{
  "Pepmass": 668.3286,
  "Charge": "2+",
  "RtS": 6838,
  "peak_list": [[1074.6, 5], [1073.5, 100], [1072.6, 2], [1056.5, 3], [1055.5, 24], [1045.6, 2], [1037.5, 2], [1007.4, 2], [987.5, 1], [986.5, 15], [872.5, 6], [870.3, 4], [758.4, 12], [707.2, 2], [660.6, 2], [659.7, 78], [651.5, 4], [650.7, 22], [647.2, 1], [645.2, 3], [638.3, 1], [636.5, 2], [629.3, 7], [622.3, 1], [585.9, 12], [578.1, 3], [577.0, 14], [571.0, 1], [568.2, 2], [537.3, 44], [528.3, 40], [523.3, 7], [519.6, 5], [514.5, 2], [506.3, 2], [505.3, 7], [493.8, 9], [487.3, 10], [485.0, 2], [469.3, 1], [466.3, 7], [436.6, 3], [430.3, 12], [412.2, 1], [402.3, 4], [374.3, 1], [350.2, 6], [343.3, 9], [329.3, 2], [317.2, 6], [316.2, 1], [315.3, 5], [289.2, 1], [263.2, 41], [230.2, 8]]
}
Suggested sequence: (tmt)-VHYENNSPF
Certainty: 0.99
Modifications: a TMT 6/10/11-plex tag on the N-terminus
Chemical formula: C58[13C]4H87N14[15N]O18
Mass error: -2.4 ppm
Share of listed intensity explained: 75%
Bond coverage: 8 of 8
Source protein: Dolichyl-diphosphooligosaccharide--protein glycosyltransferase subunit 1 (Rpn1, P07153)
Position in protein: 214-222
Protein's organism: Rattus norvegicus
Cleavage: one end was not made by the enzyme
Assignments: y2 263.2; b1 329.3; y3 350.2; b2 466.3; b6++ 493.8; b7-H2O++ 528.3; b7++ 537.3; b8-H2O++ 577.0; b8++ 585.9; b3 629.3; parent-H2O++ 659.7; b4 758.4; y7 870.3; b5 872.5; b6 986.5; b6 iso1 987.5; y8 1007.4; b7-H2O 1055.5; b7 1073.5; b7 iso1 1074.6

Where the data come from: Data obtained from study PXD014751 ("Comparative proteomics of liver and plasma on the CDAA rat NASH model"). The sample under study is from Rattus norvegicus. Enzyme: trypsin. Run on Orbitrap Fusion Lumos, fragmented with CID. Fragment tolerance: 0.5 m/z.